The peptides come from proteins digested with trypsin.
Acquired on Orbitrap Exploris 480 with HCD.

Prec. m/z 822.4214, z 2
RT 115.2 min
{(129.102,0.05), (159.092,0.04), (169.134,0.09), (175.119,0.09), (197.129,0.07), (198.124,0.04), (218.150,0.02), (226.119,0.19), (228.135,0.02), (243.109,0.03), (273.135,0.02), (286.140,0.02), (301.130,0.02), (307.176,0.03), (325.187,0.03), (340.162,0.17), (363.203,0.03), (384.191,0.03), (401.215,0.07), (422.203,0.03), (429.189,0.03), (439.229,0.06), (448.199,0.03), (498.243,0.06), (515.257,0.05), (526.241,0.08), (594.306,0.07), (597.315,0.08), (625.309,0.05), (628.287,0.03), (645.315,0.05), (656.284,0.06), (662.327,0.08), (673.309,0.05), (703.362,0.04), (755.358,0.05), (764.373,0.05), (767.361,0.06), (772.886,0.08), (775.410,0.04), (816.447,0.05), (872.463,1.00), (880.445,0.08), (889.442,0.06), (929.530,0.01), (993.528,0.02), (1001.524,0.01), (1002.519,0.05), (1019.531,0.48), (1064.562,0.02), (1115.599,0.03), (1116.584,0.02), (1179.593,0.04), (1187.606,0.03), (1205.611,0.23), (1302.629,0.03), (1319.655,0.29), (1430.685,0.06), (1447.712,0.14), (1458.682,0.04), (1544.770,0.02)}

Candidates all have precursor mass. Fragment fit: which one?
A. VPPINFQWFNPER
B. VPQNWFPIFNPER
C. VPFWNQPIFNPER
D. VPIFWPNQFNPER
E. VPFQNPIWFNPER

B, VPQNWFPIFNPER. For the b and y ions, the match counts are 8 for A, 16 for B, 10 for C, 8 for D and 8 for E.

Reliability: 99%
Peak assignments: y7 (872.463), y8 (1019.531), y10 (1319.655), y9 (1205.611), int. PQ (226.119), int. PQN (340.162), y11 (1447.712), a2 (169.134), y1 (175.119), a5 (597.315), int. PQNW (526.241), y5 (662.327), y12^2 (772.886), y3 (401.215), y9-H2O^2 (594.306), b2 (197.129), b4 (439.229), y11-NH3 (1430.685), y12-NH3^2 (764.373), b6-NH3 (755.358), int. PQNWF (673.309), b5 (625.309), y4 (515.257), int. PQ-CO (198.124), immonium W (159.092), y6 (775.410), int. QN (243.109), b3-H2O (307.176), b3 (325.187), y9-H2O (1187.606), int. QNW (429.189), y3-NH3 (384.191), int. NWF (448.199), y10-NH3 (1302.629), b4-NH3 (422.203), int. NW (301.130), y12 (1544.770), int. NW-CO (273.135), y8-H2O (1001.524)